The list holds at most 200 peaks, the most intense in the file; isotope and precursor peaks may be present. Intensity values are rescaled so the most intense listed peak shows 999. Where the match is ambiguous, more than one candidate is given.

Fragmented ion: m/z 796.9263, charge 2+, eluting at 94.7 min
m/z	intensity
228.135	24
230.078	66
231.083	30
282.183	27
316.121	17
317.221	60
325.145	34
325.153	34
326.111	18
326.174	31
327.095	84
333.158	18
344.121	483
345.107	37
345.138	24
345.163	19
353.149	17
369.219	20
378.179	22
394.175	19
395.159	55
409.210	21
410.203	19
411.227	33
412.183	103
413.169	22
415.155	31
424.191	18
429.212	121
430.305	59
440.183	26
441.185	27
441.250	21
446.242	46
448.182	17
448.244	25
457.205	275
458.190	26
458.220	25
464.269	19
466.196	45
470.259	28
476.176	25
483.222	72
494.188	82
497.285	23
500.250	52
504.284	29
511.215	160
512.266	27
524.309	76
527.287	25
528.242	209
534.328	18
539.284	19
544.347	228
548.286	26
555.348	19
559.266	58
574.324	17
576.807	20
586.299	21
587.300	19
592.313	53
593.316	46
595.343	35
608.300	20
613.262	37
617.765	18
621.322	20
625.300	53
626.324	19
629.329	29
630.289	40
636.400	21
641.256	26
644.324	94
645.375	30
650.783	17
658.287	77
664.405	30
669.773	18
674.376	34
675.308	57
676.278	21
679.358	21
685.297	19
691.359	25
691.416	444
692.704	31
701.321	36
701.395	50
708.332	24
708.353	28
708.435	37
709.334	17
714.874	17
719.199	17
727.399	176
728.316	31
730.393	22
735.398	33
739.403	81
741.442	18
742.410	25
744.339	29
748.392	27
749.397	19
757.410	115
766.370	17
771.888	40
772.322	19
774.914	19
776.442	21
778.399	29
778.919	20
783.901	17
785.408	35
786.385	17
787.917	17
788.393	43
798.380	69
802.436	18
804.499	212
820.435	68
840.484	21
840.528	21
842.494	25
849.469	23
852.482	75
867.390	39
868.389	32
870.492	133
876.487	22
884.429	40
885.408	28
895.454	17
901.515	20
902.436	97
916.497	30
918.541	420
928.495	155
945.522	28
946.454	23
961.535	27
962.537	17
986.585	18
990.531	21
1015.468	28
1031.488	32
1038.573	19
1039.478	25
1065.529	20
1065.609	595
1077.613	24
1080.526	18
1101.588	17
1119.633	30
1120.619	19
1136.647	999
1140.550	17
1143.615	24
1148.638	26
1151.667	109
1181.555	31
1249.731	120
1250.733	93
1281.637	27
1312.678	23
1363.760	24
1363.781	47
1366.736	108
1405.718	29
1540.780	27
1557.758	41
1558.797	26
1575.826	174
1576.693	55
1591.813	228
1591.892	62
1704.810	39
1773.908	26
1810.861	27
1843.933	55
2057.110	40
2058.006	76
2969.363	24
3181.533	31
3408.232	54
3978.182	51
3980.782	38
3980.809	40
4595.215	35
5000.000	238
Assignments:
y3	317.221
y4	430.305
y5	544.347
y6	691.416
y7	804.499
y8	918.541
y9	1065.609
y10	1136.647
y11	1249.731
y12	1363.781
y13 2+	739.403
b2	230.078
b3	344.121
b4	457.205
b5	528.242
b6	675.308
b8	902.436
y8-NH3	901.515
y10-NH3	1119.633
b3-H2O	326.111
b3-NH3	327.095
b4-NH3	440.183
b5-NH3	511.215
b6-NH3	658.287
b7-NH3	772.322
b8-H2O	884.429
b8-NH3	885.408
b9-H2O	1031.488
a3	316.121
a4	429.212
a5	500.250
precursor-H2O 2+	787.917
int NI	228.135
int AFN	333.158
int NIAF	446.242
y11 13C	1250.733
Match: DNNIAFNIFNLGLK (0.99)
Mods: none
Error: +1.4 ppm
Cleavages seen: 11 of 13
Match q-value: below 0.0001
Observed mass: 1591.838 Da
Order not shown by the fragments: G12-K14

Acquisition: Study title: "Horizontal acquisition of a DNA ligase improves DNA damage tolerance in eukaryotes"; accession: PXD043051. The sample comes from Adineta vaga. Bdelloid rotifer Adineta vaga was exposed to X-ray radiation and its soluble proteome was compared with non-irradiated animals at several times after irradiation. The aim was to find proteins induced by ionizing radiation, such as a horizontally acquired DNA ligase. Conditions of this sample: material: whole animal soluble protein extract. Digested with trypsin. Acquisition was done on timsTOF Pro.